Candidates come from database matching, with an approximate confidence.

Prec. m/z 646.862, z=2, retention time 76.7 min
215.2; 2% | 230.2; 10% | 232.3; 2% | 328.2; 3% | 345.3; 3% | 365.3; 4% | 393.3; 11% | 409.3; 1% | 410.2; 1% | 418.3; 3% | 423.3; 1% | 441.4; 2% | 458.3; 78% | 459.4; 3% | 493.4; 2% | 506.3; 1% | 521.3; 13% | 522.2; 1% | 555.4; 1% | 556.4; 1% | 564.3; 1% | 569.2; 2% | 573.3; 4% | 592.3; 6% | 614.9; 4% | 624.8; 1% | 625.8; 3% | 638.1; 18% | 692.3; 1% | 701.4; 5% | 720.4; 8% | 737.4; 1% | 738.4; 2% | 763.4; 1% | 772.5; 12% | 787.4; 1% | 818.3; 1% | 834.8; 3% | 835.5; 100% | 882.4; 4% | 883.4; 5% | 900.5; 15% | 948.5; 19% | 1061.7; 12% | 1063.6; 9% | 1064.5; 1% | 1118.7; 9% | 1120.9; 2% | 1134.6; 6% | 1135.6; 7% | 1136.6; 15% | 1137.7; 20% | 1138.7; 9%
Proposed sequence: [TMT6plex]-YQAQDIIGR - confident
Elemental formula: C54[13C]4H94N15[15N]O17
Calculated mass: 1291.7087 Da
Matched intensity: 75%
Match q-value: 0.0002
Protein match: acetyl-CoA carboxytransferase (PAPYR_5624, A0ABQ8UHD7)
Location: 329-337
Taxon: Paratrimastix pyriformis
Observed mass: 1291.709 Da
Interpreted peaks: 835.5 -> b5; 458.3 -> y4; 948.5 -> b6; 638.1 -> precursor-18^2+; 900.5 -> y8; 521.3 -> b2; 1061.7 -> b7; 772.5 -> y7; 393.3 -> b1; 1118.7 -> b8; 720.4 -> b4; 592.3 -> b3; 883.4 -> y8-17; 701.4 -> y6; 573.3 -> y5; 365.3 -> a1; 882.4 -> y8-18; 459.4 -> y4 isotope; 328.2 -> y3-17; 345.3 -> y3; 215.2 -> y2-17; 232.3 -> y2; 493.4 -> a2; 522.2 -> b2 isotope; 555.4 -> y5-18

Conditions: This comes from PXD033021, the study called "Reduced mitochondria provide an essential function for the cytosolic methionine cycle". The specimen is from Paratrimastix pyriformis. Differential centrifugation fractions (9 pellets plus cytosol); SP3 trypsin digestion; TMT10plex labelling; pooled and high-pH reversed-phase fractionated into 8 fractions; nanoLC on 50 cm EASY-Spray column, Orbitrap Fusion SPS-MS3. Experimental condition: material: cells; tmt channels: differential centrifugation subcellular fractions (LOPIT). Proteolytic enzyme: trypsin. Instrument: Orbitrap Fusion (fragmentation by CID). MS2 resolution: low (0.5 m/z tolerance).